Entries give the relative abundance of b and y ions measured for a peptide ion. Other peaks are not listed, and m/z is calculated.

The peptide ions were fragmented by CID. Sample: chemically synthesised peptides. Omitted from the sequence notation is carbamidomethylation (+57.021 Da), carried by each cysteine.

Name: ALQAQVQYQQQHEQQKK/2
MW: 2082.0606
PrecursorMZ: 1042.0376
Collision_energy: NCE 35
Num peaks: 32
313.19 1 b(3)
384.22 2 b(4)
403.27 1 y(3)
512.28 4 b(5)
531.32 3 y(4)
591.30 1 y(9)++
611.35 7 b(6)
660.37 6 y(5)
712.36 100 b(12)++
739.41 5 b(7)
776.88 3 b(13)++
786.40 4 y(12)++
797.43 14 y(6)
850.43 1 y(13)++
902.47 2 b(8)
925.48 10 y(7)
949.98 1 y(15)++
968.98 5 b(16)++
1006.52 18 y(16)++
1030.53 3 b(9)
1158.59 3 b(10)
1181.60 9 y(9)
1286.65 2 b(11)
1344.67 27 y(10)
1423.71 6 b(12)
1472.72 17 y(11)
1552.75 4 b(13)
1571.79 10 y(12)
1680.81 8 b(14)
1699.85 3 y(13)
1770.89 1 y(14)
1808.87 3 b(15)

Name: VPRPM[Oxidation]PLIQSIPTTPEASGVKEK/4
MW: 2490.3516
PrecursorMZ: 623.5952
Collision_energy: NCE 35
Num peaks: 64
187.45 1 y(5)+++
197.13 1 b(2)
216.46 1 y(6)+++
240.14 1 y(7)+++
252.16 1 y(4)++
276.16 1 y(2)
280.67 1 y(5)++
283.16 2 y(8)+++
299.16 7 b(5)++
315.51 1 y(9)+++
324.19 2 y(6)++
347.69 3 b(6)++
349.19 1 y(10)+++
353.23 2 b(3)
382.87 1 y(11)+++
404.23 46 b(7)++
404.25 46 y(3)
415.22 15 y(12)+++
424.23 2 y(8)++
450.28 2 b(4)
452.92 2 y(13)+++
460.77 56 b(8)++
472.76 10 y(9)++
503.32 4 y(4)
523.28 18 y(10)++
524.61 39 y(15)+++
524.80 39 b(9)++
560.34 12 y(5)
562.31 17 y(16)+++
568.32 29 b(10)++
573.80 4 y(11)++
597.32 18 b(5)
647.37 4 y(6)
673.39 1 b(12)++
678.87 30 y(13)++
681.37 2 y(19)+++
694.37 1 b(6)
713.72 7 y(20)+++
718.41 4 y(7)
722.39 77 y(14)++
723.91 20 b(13)++
739.41 1 b(21)+++
765.75 3 y(21)+++
774.43 2 b(14)++
782.42 1 b(22)+++
786.42 100 y(15)++
807.45 15 b(7)
842.96 80 y(16)++
847.45 3 y(8)
887.48 1 b(16)++
899.50 1 y(17)++
920.54 12 b(8)
944.50 33 y(9)
948.03 3 y(18)++
966.52 1 b(18)++
1021.55 1 y(19)++
1044.56 1 b(20)++
1045.55 6 y(10)
1048.60 1 b(9)
1108.61 1 b(21)++
1135.63 2 b(10)
1146.60 1 y(11)
1243.65 2 y(12)
1248.71 2 b(11)

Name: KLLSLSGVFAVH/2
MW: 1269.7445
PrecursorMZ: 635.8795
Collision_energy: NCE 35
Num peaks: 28
242.19 5 b(2)
255.15 8 y(2)
315.17 1 y(6)++
326.18 6 y(3)
350.22 1 b(7)++
355.27 10 b(3)
415.23 1 y(8)++
442.30 6 b(4)
473.25 18 y(4)
473.29 18 b(9)++
508.81 1 b(10)++
515.29 1 y(10)++
555.39 23 b(5)
558.34 1 b(11)++
571.83 2 y(11)++
572.32 4 y(5)
629.34 12 y(6)
642.42 4 b(6)
699.44 3 b(7)
716.37 46 y(7)
798.51 15 b(8)
829.46 17 y(8)
916.49 42 y(9)
945.58 10 b(9)
1016.61 24 b(10)
1029.57 46 y(10)
1115.68 100 b(11)
1142.66 24 y(11)

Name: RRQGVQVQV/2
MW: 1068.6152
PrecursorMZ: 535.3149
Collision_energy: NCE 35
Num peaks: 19
246.14 22 y(2)
249.65 2 b(4)++
299.18 10 b(5)++
313.21 21 b(2)
345.21 11 y(3)
363.21 70 b(6)++
412.75 100 b(7)++
441.27 12 b(3)
457.26 1 y(8)++
473.27 5 y(4)
498.29 5 b(4)
572.34 1 y(5)
597.36 11 b(5)
629.36 1 y(6)
725.42 7 b(6)
757.42 7 y(7)
824.48 10 b(7)
913.52 13 y(8)
952.54 1 b(8)

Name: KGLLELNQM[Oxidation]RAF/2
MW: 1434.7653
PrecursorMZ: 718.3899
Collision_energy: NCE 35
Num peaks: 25
237.12 2 y(2)
299.21 4 b(3)
393.22 6 y(3)
412.29 9 b(4)
448.23 1 y(7)++
522.28 3 b(9)++
540.26 8 y(4)
541.33 16 b(5)
569.29 6 y(9)++
600.33 23 b(10)++
635.85 100 b(11)++
654.34 19 y(11)++
654.42 19 b(6)
668.32 11 y(5)
768.46 4 b(7)
782.36 21 y(6)
895.45 25 y(7)
896.52 15 b(8)
1024.49 24 y(8)
1043.56 2 b(9)
1137.57 9 y(9)
1199.66 1 b(10)
1250.66 2 y(10)
1270.69 2 b(11)
1307.68 15 y(11)

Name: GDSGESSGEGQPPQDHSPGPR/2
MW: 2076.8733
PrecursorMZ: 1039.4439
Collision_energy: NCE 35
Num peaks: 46
317.11 1 b(4)
329.19 1 y(3)
426.25 9 y(4)
446.15 1 b(5)
513.28 6 y(5)
533.18 1 b(6)
544.27 3 y(10)++
608.30 1 y(11)++
620.22 1 b(7)
636.81 1 y(12)++
650.34 17 y(6)
677.24 1 b(8)
701.33 1 y(13)++
729.84 3 y(14)++
765.36 4 y(7)
773.36 2 y(15)++
783.31 1 b(16)++
806.28 3 b(9)
816.87 8 y(16)++
863.30 1 b(10)
875.35 1 b(18)++
881.39 1 y(17)++
893.42 1 y(8)
909.90 3 y(18)++
952.39 1 b(20)++
953.42 46 y(19)++
990.48 6 y(9)
991.36 18 b(11)
1087.53 100 y(10)
1088.41 44 b(12)
1185.47 1 b(13)
1215.59 1 y(11)
1272.61 12 y(12)
1313.52 1 b(14)
1401.65 1 y(13)
1428.55 3 b(15)
1458.67 2 y(14)
1545.70 1 y(15)
1565.61 4 b(16)
1632.74 1 y(16)
1652.64 6 b(17)
1749.69 1 b(18)
1761.78 1 y(17)
1806.72 1 b(19)
1818.80 1 y(18)
1903.77 1 b(20)

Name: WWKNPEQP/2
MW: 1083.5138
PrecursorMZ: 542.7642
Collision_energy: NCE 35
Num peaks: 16
244.13 4 y(2)
308.16 1 b(4)++
373.17 34 b(2)
373.17 34 y(3)
421.20 4 b(6)++
449.72 1 y(7)++
470.22 9 y(4)
485.23 100 b(7)++
501.26 4 b(3)
584.27 10 y(5)
615.30 6 b(4)
712.36 60 b(5)
712.36 60 y(6)
841.40 20 b(6)
898.44 6 y(7)
969.46 48 b(7)

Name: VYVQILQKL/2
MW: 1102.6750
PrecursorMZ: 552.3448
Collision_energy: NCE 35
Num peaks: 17
251.17 1 y(4)++
260.20 16 y(2)
263.14 18 b(2)
362.21 9 b(3)
388.26 7 y(3)
421.28 5 y(7)++
486.80 100 b(8)++
490.27 9 b(4)
501.34 9 y(4)
603.35 25 b(5)
614.42 6 y(5)
716.43 23 b(6)
742.48 14 y(6)
841.55 22 y(7)
844.49 40 b(7)
972.59 17 b(8)
1004.61 1 y(8)

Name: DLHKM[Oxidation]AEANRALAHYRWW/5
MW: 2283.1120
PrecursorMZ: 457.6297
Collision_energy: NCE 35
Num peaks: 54
165.43 1 b(4)+++
205.10 8 y(1)
214.44 1 b(5)+++
229.12 14 b(2)
247.64 1 b(4)++
281.13 1 b(7)+++
283.14 1 y(5)+++
304.81 1 b(8)+++
321.16 6 b(5)++
342.83 5 b(9)+++
344.51 2 y(7)+++
355.67 30 y(4)++
356.68 11 b(6)++
366.18 26 b(3)
368.19 6 y(8)+++
391.18 8 y(2)
394.86 81 b(10)+++
418.54 10 b(11)+++
420.22 6 y(9)+++
424.20 24 y(5)++
458.24 1 y(10)+++
479.91 1 b(13)+++
481.92 44 y(11)+++
494.27 23 b(4)
513.74 19 b(9)++
524.93 90 y(12)+++
525.60 100 b(14)+++
547.28 31 y(3)
548.61 92 y(13)+++
551.78 17 y(8)++
591.79 6 b(10)++
597.62 19 y(14)+++
627.31 8 b(11)++
629.83 4 y(9)++
631.99 5 b(16)+++
640.32 18 y(15)+++
641.31 6 b(5)
683.85 12 b(12)++
710.34 84 y(4)
712.34 11 b(6)
719.37 33 b(13)++
722.37 8 y(11)++
723.70 3 y(17)+++
786.89 3 y(12)++
787.90 2 b(14)++
822.41 2 y(13)++
841.39 1 b(7)
847.40 4 y(5)
869.43 1 b(15)++
895.93 1 y(14)++
912.42 1 b(8)
918.44 1 y(6)
1026.47 1 b(9)
1031.52 1 y(7)

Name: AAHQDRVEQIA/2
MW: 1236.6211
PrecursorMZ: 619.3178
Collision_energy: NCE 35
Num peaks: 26
203.14 1 y(2)
262.12 2 b(5)++
280.14 3 b(3)
331.20 1 y(3)
340.17 1 b(6)++
358.21 1 y(6)++
389.70 1 b(7)++
408.20 2 b(4)
415.72 1 y(7)++
454.22 3 b(8)++
460.24 1 y(4)
518.25 100 b(9)++
523.23 2 b(5)
548.28 28 y(9)++
559.31 1 y(5)
574.79 76 b(10)++
583.80 3 y(10)++
679.33 1 b(6)
715.41 2 y(6)
778.40 4 b(7)
830.44 4 y(7)
907.44 8 b(8)
958.50 6 y(8)
1035.50 6 b(9)
1095.55 1 y(9)
1148.58 1 b(10)

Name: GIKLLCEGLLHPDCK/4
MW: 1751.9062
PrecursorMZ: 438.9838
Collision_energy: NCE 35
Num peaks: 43
147.11 1 y(1)
171.11 18 b(2)
206.65 1 b(4)++
211.59 3 y(3)++
219.43 1 y(5)+++
257.13 1 y(6)+++
260.12 2 y(4)++
263.19 4 b(5)++
294.82 1 y(7)+++
299.21 2 b(3)
307.14 13 y(2)
313.83 3 y(8)+++
328.64 3 y(5)++
343.21 28 b(6)++
356.84 3 y(9)+++
385.19 14 y(6)++
407.73 19 b(7)++
410.19 31 y(10)+++
412.24 6 b(11)+++
412.29 6 b(4)
422.17 4 y(3)
447.88 2 y(11)+++
470.24 54 y(8)++
482.93 1 b(13)+++
492.78 3 b(9)++
519.22 8 y(4)
525.38 30 b(5)
534.76 100 y(9)++
536.27 21 b(14)+++
549.32 1 b(10)++
565.97 26 y(14)+++
614.78 21 y(10)++
656.28 2 y(5)
666.38 1 b(12)++
685.41 5 b(6)
723.89 1 b(13)++
727.86 2 y(12)++
769.37 1 y(6)
814.45 1 b(7)
848.45 1 y(14)++
871.47 1 b(8)
984.55 1 b(9)
1097.64 1 b(10)

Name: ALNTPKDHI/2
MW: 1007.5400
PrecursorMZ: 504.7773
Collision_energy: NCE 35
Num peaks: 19
185.13 9 b(2)
269.16 7 y(2)
299.17 5 b(3)
305.17 1 y(5)++
313.19 1 b(6)++
384.19 3 y(3)
400.22 12 b(4)
412.72 35 y(7)++
439.23 100 b(8)++
469.26 12 y(8)++
497.27 1 b(5)
512.28 1 y(4)
609.34 47 y(5)
625.37 1 b(6)
710.38 16 y(6)
740.39 15 b(7)
824.43 24 y(7)
877.45 23 b(8)
937.51 1 y(8)

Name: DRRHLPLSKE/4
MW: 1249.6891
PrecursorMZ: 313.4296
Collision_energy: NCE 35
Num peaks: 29
148.06 3 y(1)
182.10 1 y(3)++
189.10 1 b(4)+++
214.62 1 b(3)++
226.80 8 b(5)+++
259.15 53 b(6)+++
272.14 1 b(2)
275.16 4 y(7)+++
276.16 3 y(2)
283.15 40 b(4)++
296.84 13 b(7)+++
325.85 14 b(8)+++
327.19 1 y(8)+++
339.69 100 b(5)++
343.71 5 y(6)++
363.19 58 y(3)
368.55 9 b(9)+++
379.23 1 y(9)+++
388.22 24 b(6)++
412.24 3 y(7)++
428.24 4 b(3)
444.76 3 b(7)++
476.27 10 y(4)
488.28 3 b(8)++
490.29 1 y(8)++
565.30 1 b(4)
568.34 1 y(9)++
573.32 5 y(5)
686.41 1 y(6)

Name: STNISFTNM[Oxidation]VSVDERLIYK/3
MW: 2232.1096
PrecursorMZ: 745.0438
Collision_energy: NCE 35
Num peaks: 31
303.13 20 b(3)
310.18 3 y(2)
411.25 4 y(6)++
416.21 40 b(4)
423.26 8 y(3)
503.25 11 b(5)
518.30 6 y(8)++
536.34 3 y(4)
611.35 10 y(10)++
650.31 13 b(6)
684.86 13 y(11)++
692.45 23 y(5)
751.36 2 b(7)
792.41 63 y(13)++
821.49 7 y(6)
849.39 7 b(15)++
865.94 75 y(14)++
905.94 7 b(16)++
936.51 11 y(7)
962.48 10 b(17)++
966.00 100 y(16)++
1012.44 6 b(9)
1035.58 6 y(8)
1044.01 14 b(18)++
1073.55 5 y(18)++
1111.51 2 b(10)
1122.62 3 y(9)
1221.68 1 y(10)
1297.61 1 b(12)
1412.64 1 b(13)
1730.88 1 y(14)